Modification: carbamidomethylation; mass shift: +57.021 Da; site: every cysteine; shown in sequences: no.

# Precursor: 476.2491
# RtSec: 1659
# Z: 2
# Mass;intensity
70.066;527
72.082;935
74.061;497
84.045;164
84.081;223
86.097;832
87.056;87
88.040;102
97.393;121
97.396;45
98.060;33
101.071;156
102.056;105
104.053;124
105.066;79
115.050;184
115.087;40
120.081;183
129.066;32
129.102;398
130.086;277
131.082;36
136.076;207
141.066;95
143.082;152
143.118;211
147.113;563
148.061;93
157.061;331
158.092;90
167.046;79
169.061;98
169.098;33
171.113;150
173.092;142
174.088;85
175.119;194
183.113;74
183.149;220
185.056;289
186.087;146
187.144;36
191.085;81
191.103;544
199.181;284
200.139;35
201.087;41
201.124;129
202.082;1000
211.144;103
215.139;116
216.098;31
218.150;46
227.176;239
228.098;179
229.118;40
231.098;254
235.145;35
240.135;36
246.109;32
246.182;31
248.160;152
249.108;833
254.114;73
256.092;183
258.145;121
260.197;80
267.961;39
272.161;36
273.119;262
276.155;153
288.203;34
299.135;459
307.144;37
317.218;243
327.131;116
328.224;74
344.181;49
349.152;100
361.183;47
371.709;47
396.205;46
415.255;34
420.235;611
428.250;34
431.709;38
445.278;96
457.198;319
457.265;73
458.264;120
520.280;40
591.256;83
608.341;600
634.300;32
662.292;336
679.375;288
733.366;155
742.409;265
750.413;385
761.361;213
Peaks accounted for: 202.082 [b2] | 86.097 [imm. L/I] | 608.341 [y5] | 147.113 [y1] | 129.102 [y1-H2O] | 750.413 [y7] | 185.056 [b2-NH3] | 679.375 [y6] | 130.086 [y1-NH3] | 273.119 [b3] | 317.218 [y3] | 84.081 [imm. K-NH3] | 136.076 [imm. Y] | 256.092 [b3-NH3] | 84.045 [imm. Q-NH3] | 101.071 [imm. Q] | 327.131 [b4-NH3] | 349.152 [int. YQG] | 445.278 [y4] | 87.056 [imm. N] | 174.088 [a2] | 260.197 [y2] | 428.250 [y4-NH3]
Ranking:
1. SNAAYQGLK: 99%
PTMs: none
Molecular formula: C41H66N12O14
Calculated monoisotopic mass: 950.4821 Da
Precursor error: +1.6 ppm
Matched intensity: 36%
From protein: Opine dehydrogenase domain-containing protein (PLOB_00047654, A0ABN8PY10)
Protein's organism: Porites lobata

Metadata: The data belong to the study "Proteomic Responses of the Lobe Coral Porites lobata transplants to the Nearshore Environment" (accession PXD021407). Sample: Porites lobata. Recorded for this sample: material: coral fragment; extract: host S9 post-mitochondrial protein fraction, tryptic digest. Enzyme used for proteolysis: trypsin. Instrument used: Q Exactive. Fragmentation used: HCD.